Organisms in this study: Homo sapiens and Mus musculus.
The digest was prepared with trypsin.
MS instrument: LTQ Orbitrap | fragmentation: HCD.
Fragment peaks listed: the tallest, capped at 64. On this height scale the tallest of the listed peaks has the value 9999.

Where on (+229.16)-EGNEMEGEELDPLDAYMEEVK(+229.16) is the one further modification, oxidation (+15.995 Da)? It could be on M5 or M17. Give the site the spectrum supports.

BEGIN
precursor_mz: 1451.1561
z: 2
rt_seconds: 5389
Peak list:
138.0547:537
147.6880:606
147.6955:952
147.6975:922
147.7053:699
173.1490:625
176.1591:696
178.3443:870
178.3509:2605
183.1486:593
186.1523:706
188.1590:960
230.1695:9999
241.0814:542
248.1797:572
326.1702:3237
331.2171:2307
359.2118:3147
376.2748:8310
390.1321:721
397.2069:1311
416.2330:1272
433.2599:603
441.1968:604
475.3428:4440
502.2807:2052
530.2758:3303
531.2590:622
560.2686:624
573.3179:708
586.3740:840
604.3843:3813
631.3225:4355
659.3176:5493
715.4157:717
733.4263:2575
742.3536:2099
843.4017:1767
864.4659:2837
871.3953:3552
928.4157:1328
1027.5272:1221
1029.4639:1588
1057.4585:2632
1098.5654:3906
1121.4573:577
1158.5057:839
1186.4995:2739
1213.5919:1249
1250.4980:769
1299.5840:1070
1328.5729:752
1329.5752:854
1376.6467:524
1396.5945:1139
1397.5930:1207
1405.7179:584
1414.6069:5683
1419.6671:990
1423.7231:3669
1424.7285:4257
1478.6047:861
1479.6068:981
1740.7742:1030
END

Site assignment: M5 ((+229.16)-EGNEM(+15.99)EGEELDPLDAYMEEVK(+229.16)). Looking at y5 at 864.4659, y7 at 1098.5654 and y10 at 1423.7231, the match is with M5, not with M17.

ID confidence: 0.90
Matched peaks:
  230.1695 intact tag
  326.1702 int. LDP
  331.2171 a1
  359.2118 b1
  376.2748 y1
  390.1321 int. MEE
  397.2069 int. PLDA
  416.2330 b2
  441.1968 int. DPLD
  475.3428 y2
  502.2807 a3
  530.2758 b3
  560.2686 int. PLDAY
  586.3740 y3-H2O
  604.3843 y3
  631.3225 a4
  659.3176 b4
  715.4157 y4-H2O
  733.4263 y4
  742.3536 b5-CH4SO
  864.4659 y5
  871.3953 b6-CH4SO
  928.4157 b7-CH4SO
  1027.5272 y6
  1057.4585 b8-CH4SO
  1098.5654 y7
  1121.4573 b8
  1186.4995 b9-CH4SO
  1213.5919 y8
  1250.4980 b9
  1299.5840 b10-CH4SO
  1405.7179 y10-H2O
  1414.6069 b11-CH4SO
  1423.7231 y10
  1424.7285 y10 isotope
  1478.6047 b11
  1479.6068 b11 isotope